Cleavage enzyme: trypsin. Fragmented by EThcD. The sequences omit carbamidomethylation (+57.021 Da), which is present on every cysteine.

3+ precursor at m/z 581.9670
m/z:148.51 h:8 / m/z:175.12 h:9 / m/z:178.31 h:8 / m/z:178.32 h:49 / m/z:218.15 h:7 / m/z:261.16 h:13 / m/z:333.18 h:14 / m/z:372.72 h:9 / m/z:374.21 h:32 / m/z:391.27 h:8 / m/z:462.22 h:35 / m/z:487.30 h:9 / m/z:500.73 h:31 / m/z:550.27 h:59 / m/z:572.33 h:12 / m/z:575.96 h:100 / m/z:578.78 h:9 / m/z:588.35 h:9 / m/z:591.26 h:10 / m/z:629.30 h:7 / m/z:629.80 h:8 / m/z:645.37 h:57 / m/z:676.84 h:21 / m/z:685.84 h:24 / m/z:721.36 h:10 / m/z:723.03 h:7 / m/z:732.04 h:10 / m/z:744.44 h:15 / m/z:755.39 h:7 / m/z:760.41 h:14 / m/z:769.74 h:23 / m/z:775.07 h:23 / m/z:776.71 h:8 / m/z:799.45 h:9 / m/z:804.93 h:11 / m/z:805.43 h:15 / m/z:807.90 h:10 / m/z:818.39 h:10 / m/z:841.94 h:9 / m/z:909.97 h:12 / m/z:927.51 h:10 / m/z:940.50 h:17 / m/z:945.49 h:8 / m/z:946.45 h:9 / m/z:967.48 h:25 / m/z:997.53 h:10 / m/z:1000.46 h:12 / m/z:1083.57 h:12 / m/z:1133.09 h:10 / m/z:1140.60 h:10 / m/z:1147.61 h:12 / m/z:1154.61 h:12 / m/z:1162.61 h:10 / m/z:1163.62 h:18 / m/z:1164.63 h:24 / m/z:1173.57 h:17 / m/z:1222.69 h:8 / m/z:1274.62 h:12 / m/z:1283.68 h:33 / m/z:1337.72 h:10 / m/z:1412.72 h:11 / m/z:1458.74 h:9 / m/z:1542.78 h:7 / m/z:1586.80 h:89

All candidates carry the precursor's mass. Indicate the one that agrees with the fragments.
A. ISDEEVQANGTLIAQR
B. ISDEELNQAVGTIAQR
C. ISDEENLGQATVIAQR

Option B. Matched b, y, c and z ions per candidate: 15 for A, 24 for B and 15 for C.

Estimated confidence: 99%
Assigned peaks: y1 at 175.12, c2 at 218.15, c3 at 333.18, y7^2 at 372.72, y3 at 374.21, c4 at 462.22, y4 at 487.30, z5 at 572.33, precursor-H2O^3 at 575.96, y5 at 588.35, c5 at 591.26, y6 at 645.37, y7 at 744.44, z8 at 799.45, z15^2 at 807.90, c7 at 818.39, z9 at 927.51, c8 at 946.45, b9 at 1000.46, c11 at 1173.57, c12 at 1274.62, z12 at 1283.68, z13 at 1412.72, c14 at 1458.74, c15 at 1586.80